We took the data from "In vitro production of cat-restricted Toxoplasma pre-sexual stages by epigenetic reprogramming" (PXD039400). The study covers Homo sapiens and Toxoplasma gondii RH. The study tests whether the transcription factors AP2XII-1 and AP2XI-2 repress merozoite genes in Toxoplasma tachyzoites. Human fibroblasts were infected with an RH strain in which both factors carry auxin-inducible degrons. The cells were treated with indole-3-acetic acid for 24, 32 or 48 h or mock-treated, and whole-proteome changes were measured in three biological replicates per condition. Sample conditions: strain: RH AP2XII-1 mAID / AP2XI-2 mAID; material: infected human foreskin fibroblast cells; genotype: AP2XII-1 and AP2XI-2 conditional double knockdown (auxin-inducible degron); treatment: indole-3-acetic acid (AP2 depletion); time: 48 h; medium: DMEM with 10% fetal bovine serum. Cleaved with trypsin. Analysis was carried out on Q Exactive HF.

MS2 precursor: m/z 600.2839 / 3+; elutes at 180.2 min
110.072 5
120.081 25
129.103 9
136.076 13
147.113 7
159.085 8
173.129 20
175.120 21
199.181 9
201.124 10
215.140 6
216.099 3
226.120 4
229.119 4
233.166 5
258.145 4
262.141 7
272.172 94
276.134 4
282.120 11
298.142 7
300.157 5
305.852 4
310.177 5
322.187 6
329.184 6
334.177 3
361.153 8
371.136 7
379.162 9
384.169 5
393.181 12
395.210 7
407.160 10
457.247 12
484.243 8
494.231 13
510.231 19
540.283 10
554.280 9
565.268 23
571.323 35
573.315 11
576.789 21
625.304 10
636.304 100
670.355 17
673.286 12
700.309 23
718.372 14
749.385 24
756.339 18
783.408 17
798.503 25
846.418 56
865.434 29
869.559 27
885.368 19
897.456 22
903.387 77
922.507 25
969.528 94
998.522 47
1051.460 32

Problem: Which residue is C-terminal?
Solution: K = lysine.

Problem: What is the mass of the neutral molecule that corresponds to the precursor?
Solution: Neutral mass = 3 × (m/z − 1.00728) = 1797.830 Da.

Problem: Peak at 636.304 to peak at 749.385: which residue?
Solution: Between the peaks lies a gap of 113.081, matching leucine or isoleucine (L/I), for which the residue mass is 113.084.

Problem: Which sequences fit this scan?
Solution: SGHIDYTEFIAATMDK
Confidence in the match: 99%
Could also be: nothing close

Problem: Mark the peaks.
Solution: y1 147.11; y2 262.14; y3 393.18; y4 494.23; y5 565.27; y6 636.30; y7 749.39; b3 282.12; b4 395.21; b5 510.23; b6 673.29; b8 903.39; y1-H2O 129.10; b7-H2O 756.34; b8-H2O 885.37; immonium H 110.07; immonium F 120.08; immonium Y 136.08

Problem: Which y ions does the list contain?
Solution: y1, y2, y3, y4, y5, y6 and y7.